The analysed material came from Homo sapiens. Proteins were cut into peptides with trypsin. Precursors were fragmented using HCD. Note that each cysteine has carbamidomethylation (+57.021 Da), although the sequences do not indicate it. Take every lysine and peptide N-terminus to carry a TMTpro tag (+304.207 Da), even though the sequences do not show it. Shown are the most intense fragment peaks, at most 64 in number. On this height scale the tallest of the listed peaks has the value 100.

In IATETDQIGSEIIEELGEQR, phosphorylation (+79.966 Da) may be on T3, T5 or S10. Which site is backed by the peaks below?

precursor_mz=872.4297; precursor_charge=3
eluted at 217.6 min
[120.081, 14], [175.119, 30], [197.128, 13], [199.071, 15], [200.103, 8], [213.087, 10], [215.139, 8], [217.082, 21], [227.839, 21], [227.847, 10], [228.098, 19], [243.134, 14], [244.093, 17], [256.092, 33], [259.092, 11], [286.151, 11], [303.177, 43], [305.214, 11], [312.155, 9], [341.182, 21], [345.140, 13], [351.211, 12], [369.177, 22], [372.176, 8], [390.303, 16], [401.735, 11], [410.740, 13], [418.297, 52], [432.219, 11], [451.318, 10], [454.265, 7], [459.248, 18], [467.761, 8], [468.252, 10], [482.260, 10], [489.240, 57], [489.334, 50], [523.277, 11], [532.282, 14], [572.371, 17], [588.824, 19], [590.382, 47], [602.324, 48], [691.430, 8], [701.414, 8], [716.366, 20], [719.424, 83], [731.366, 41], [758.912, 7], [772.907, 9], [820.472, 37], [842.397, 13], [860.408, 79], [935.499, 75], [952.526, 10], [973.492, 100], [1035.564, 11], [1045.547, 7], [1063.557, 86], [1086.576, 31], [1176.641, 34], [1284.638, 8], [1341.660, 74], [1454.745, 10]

S10, not T5, is consistent with b5 at 820.472, b6 at 935.499 and b7 at 1063.557. Agreement with b4 at 719.424, b6 at 935.499 and b7 at 1063.557 is found for S10 but not for T3. S10 is the site: IATETDQIGS(+79.97)EIIEELGEQR.

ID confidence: almost certain
Fragment ions: 175.12 is y1, 199.07 is internal TD-H2O, 215.14 is internal EI-CO, 217.08 is internal TD, 243.13 is internal EI, 244.09 is internal DQ, 259.09 is internal EE, 286.15 is y2-NH3, 303.18 is y2, 305.21 is whole tag, 345.14 is internal TDQ, 372.18 is internal IEE, 390.30 is a1, 418.30 is b1, 432.22 is y3, 489.24 is y4, 489.33 is b2, 572.37 is b3-H2O, 590.38 is b3, 602.32 is y5, 691.43 is a4, 701.41 is b4-H2O, 719.42 is b4, 731.37 is y6, 820.47 is b5, 842.40 is y7-H2O, 860.41 is y7, 935.50 is b6, 973.49 is y8, 1035.56 is a7, 1045.55 is b7-H2O, 1063.56 is b7, 1086.58 is y9, 1176.64 is b8, 1284.64 is y11-H3PO4, 1341.66 is y12-H3PO4, 1454.75 is y13-H3PO4